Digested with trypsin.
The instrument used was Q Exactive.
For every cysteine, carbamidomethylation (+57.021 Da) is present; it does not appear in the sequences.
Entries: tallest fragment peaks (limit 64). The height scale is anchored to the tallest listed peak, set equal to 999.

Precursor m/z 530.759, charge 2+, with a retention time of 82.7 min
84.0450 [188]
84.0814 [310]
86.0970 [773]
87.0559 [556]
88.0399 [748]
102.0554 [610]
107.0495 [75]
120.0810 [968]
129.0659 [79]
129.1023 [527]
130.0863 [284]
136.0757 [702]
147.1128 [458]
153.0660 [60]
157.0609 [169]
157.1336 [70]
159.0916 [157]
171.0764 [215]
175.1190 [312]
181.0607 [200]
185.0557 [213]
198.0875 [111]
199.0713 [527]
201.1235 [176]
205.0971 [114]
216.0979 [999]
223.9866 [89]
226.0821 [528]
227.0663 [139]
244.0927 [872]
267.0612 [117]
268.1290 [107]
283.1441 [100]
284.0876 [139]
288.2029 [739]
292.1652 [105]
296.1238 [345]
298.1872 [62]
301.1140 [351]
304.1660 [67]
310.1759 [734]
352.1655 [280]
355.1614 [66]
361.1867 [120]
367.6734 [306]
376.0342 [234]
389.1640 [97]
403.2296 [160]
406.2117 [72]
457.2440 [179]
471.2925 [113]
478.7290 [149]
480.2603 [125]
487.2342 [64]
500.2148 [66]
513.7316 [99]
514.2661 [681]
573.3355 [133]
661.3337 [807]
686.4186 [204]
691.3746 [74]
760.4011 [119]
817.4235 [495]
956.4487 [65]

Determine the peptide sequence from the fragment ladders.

The precursor ion at m/z 530.759 carries charge 2+, so its neutral mass is 1059.503 Da.

y series, read from the C-terminus, starting from water plus a proton (19.018):
y1 147.1128: +128.0950 = K
y2 310.1759: +163.0631 = Y
y3 457.2440: +147.0681 = F
y4 514.2661: +57.0221 = G
y5 661.3337: +147.0676 = F
y6 760.4011: +99.0674 = V
y7 817.4235: +57.0224 = G
From the final y ion to the full peptide (MH+): 243.09 = possibly D + Q, or E + N, or G + W

Beginning at a proton (1.007), read the b ions from the N-terminus:
b2 244.0927: +243.0854 = possibly D + Q, or E + N, or G + W
b3 301.1140: +57.0213 = G

What the steps support is [gap 243.0854]GVFGFYK; they leave the rest open.

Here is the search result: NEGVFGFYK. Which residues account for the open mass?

- NE: calculated 243.086, observed 243.0854
The whole peptide comes to 1059.503 Da, against 1059.503 measured.

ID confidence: 0.99
Peak annotations:
imm E-18	84.05
imm K-17	84.08
a1	87.06
imm E	102.06
imm F	120.08
y1-18	129.10
y1-17	130.09
imm Y	136.08
y1	147.11
internal FG	205.10
a2	216.10
b2-18	226.08
b2-17	227.07
b2	244.09
b3-17	284.09
y2-18	292.17
b3	301.11
internal GVF	304.17
y2	310.18
internal FGF	352.17
internal GVFG	361.19
y3	457.24
y4	514.27
y5	661.33
y6	760.40
y7	817.42